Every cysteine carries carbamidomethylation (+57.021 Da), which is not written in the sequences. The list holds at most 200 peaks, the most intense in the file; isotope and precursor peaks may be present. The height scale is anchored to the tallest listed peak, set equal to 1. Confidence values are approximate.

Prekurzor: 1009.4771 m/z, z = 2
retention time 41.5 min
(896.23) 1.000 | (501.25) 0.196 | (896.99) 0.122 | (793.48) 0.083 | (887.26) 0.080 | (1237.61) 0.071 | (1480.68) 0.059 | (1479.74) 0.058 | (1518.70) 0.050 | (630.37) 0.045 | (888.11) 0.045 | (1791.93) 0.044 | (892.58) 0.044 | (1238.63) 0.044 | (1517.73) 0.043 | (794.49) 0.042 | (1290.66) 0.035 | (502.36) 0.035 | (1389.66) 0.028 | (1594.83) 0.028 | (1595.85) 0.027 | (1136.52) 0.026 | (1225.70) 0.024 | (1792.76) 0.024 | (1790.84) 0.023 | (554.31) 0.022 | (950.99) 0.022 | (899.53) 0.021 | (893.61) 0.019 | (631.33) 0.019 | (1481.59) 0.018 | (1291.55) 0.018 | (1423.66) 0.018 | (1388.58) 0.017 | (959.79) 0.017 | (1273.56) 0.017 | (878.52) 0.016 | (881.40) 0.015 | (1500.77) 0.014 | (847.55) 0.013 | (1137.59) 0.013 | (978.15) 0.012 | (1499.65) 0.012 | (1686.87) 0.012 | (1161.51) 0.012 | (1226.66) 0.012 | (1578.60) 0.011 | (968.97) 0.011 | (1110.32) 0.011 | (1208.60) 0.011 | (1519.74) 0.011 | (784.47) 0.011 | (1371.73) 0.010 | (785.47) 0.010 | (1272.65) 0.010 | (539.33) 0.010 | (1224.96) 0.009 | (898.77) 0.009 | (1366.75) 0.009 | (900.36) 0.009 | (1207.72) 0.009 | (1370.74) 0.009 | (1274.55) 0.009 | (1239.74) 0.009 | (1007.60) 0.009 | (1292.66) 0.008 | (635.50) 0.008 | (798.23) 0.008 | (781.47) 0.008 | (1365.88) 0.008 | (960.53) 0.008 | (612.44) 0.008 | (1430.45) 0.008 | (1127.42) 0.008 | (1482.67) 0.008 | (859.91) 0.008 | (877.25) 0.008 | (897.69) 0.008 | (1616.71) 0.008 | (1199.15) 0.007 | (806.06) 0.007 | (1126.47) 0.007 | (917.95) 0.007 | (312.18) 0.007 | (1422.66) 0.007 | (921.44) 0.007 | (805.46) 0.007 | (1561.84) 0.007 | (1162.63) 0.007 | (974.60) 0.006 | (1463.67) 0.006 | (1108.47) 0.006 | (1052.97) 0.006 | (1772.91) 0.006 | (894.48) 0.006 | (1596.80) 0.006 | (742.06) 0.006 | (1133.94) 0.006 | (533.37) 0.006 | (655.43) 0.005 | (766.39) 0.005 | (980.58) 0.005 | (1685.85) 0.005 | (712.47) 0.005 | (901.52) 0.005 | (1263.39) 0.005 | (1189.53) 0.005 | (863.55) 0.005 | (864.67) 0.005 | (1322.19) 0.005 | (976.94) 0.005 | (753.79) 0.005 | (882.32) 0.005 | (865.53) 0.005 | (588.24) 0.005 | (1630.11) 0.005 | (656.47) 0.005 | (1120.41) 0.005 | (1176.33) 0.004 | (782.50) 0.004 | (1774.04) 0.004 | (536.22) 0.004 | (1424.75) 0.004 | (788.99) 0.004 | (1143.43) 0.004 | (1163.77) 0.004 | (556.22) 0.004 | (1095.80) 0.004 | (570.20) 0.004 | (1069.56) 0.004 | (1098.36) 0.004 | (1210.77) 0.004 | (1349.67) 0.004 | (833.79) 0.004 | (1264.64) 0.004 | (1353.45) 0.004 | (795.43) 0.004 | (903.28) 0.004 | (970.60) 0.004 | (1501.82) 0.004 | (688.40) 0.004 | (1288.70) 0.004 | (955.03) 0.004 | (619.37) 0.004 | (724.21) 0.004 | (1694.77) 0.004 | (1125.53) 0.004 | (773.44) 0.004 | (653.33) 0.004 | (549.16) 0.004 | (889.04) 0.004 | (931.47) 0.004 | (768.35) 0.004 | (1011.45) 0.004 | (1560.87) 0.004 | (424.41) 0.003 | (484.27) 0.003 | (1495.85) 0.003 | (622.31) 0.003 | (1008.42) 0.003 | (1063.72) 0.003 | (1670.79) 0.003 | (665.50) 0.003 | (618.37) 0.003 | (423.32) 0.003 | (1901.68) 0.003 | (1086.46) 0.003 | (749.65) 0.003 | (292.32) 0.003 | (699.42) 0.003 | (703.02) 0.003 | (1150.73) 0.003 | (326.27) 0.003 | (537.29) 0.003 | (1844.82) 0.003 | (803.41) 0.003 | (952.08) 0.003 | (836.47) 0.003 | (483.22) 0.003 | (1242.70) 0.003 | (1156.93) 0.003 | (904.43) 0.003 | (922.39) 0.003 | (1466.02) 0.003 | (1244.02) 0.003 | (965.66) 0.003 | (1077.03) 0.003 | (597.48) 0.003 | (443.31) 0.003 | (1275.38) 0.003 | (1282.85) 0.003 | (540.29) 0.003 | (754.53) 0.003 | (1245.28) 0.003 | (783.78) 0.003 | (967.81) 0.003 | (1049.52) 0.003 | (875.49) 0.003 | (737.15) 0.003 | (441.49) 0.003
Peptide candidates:
* VQPVDGGQTEDVYEPATGR, 0.99
Chemical formula: C85H132N24O33
Calculated mass: 2016.9389 Da
Precursor mass error: +0.4 ppm
Matched intensity: 58%
Source protein: Aldehyde dehydrogenase 9 family member A1 (ALDH9A1, A0A8V0Y9P9)
Annotation:
501.25: y5
502.36: y5 M+1
630.37: y6
631.33: y6 M+1
793.48: y7
794.49: y7 M+1
892.58: y8
893.61: y8 M+1
896.23: y17^2
950.99: y18-18^2
1136.52: y10
1137.59: y10 M+1
1225.70: b12
1226.66: b12 M+1
1237.61: y11
1238.63: y11 M+1
1479.74: y14
1480.68: y14 M+1
1517.73: b14
1518.70: b14 M+1
1594.83: y15
1595.85: y15 M+1
1790.84: y17

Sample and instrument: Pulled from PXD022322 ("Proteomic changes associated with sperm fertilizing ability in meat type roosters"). The biological source of the sample is Gallus gallus. Sample details: material: spermatozoa. The sample was digested using trypsin. What were the spectra measured on? LTQ Orbitrap Velos. The fragment scans are low resolution (about ±0.5 m/z).